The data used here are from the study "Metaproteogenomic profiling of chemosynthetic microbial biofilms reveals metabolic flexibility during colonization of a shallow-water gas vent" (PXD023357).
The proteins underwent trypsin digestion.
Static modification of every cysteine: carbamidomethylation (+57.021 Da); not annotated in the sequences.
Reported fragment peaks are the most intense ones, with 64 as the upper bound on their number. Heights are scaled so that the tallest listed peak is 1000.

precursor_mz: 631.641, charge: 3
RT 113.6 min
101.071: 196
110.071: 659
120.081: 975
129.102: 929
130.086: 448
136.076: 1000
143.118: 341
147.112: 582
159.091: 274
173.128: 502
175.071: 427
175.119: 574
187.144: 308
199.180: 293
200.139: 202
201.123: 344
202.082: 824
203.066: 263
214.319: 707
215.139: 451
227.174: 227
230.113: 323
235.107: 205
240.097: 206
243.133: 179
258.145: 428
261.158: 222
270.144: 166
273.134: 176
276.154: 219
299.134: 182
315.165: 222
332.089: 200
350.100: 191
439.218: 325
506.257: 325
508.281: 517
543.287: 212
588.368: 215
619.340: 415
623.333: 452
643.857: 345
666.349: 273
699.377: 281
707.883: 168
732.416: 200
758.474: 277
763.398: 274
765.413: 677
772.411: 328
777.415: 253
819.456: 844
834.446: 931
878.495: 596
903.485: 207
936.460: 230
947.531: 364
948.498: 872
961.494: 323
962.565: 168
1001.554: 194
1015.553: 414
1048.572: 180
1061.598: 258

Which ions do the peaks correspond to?
101.071 = immonium Q | 110.071 = immonium H | 129.102 = y1-H2O+ | 130.086 = y1-NH3+ | 136.076 = immonium Y | 147.112 = y1+ | 175.071 = a2+ | 203.066 = b2+ | 258.145 = y2-H2O+ | 276.154 = y2+ | 332.089 = b3-H2O+ | 350.100 = b3+ | 439.218 = y3+ | 508.281 = y8++ | 643.857 = y11++ | 666.349 = y5+ | 699.377 = y12-NH3++ | 707.883 = y12++ | 763.398 = y13-H2O++ | 765.413 = y6+ | 772.411 = y13++ | 878.495 = y7+ | 1015.553 = y8+

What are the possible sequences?
DSM(ox)EQSALHIVNIYEK
Chance of being right: 0.99